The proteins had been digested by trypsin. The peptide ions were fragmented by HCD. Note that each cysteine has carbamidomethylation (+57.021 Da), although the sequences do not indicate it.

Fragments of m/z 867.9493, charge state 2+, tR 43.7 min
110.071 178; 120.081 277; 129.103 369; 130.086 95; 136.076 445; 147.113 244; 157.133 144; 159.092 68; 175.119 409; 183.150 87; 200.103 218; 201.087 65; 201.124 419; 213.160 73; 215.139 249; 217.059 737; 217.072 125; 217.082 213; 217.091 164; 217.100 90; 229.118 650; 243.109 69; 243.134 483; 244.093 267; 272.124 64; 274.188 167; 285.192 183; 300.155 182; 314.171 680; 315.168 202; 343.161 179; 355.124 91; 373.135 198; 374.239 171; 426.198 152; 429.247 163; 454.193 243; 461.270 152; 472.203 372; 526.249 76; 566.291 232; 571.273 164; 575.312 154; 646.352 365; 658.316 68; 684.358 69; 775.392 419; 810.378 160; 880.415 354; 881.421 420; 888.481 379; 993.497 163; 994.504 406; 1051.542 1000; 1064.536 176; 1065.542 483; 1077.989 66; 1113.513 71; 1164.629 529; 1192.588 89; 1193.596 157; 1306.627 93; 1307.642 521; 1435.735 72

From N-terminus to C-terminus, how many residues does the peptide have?
Number of residues: 17.

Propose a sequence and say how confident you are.
VEAGDVIYIEANSGAVK (confidence 0.99)

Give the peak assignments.
147.113 [y1] | 374.239 [y4] | 461.270 [y5] | 575.312 [y6] | 646.352 [y7] | 775.392 [y8] | 888.481 [y9] | 1051.542 [y10] | 1164.629 [y11] | 1435.735 [y14] | 229.118 [b2] | 300.155 [b3] | 472.203 [b5] | 571.273 [b6] | 684.358 [b7] | 129.103 [y1-18] | 130.086 [y1-17] | 454.193 [b5-18] | 201.124 [a2] | 244.093 [AGD internal] | 272.124 [GDV internal] | 314.171 [IEA internal] | 315.168 [SGAV internal] | 343.161 [AGDV internal] | 373.135 [EAGD internal] | 136.076 [immonium Y]

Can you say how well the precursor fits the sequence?
Calculated m/z: 867.9491; error: +0.3 ppm.

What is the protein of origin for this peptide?
RuvB-like 1 (RUVBL1, Q9Y265, Homo sapiens), residues 185 to 201.